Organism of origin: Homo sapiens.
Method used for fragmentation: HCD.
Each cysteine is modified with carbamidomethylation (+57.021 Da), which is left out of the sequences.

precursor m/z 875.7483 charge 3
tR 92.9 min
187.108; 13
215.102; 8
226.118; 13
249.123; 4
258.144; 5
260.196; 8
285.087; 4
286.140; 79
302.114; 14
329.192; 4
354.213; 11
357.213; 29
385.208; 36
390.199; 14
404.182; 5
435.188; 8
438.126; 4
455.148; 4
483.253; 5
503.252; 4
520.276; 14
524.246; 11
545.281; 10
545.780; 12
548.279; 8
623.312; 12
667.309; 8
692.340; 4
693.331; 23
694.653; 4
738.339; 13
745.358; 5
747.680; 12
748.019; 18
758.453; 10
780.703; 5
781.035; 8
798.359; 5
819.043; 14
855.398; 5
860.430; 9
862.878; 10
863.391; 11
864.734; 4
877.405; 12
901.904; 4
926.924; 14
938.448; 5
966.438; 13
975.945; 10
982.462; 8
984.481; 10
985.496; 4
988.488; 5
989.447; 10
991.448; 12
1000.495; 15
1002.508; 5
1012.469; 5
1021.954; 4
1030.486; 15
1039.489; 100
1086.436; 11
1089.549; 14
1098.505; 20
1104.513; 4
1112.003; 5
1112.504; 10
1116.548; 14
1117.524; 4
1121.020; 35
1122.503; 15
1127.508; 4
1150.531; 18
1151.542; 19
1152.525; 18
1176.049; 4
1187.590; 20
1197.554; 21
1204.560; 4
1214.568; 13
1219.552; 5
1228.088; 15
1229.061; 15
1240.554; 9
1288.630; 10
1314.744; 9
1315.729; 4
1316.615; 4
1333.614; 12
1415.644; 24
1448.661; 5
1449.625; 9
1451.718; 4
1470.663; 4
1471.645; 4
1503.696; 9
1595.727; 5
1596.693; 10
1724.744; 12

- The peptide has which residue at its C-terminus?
  K, that is, lysine.

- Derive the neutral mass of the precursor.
  With 1.00728 as the proton mass, (m/z − 1.00728) × 3 = 2624.223 Da.

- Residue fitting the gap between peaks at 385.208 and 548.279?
  Delta = 163.071; match: tyrosine (Y) (residue mass 163.063).

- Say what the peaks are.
  390.199	y3 +NEK
758.453	y6 +RLV
1002.508	y8 +ED
1089.549	y9 +S
545.281	y9(2+)
1204.560	y10 +D
1333.614	y11 +E
667.309	y11(2+)
1448.661	y12 +D
1595.727	y13 +F
798.359	y13(2+)
1724.744	y14 +E
862.878	y14(2+)
926.924	y15(2+) +K
1039.489	y17(2+) +PQ
1121.020	y18(2+) +Y
780.703	y19(3+) +V
1228.088	y20(2+) +D
819.043	y20(3+)
286.140	b3 +GID
385.208	b4 +V
548.279	b5 +Y
985.496	y8-NH3
1316.615	y11-NH3
982.462	y16-NH3(2+)
1030.486	y17-H2O(2+)
1112.003	y18-H2O(2+)
1112.504	y18-NH3(2+)
1219.552	y20-NH3(2+)
258.144	a3
357.213	a4
520.276	a5
354.213	PQK internal
483.253	PQKE internal
545.780	y9(2+) M+1
781.035	y19(3+) M+1

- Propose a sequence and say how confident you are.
  GIDVYPQKEFDEDSEDRLVNEK [99%]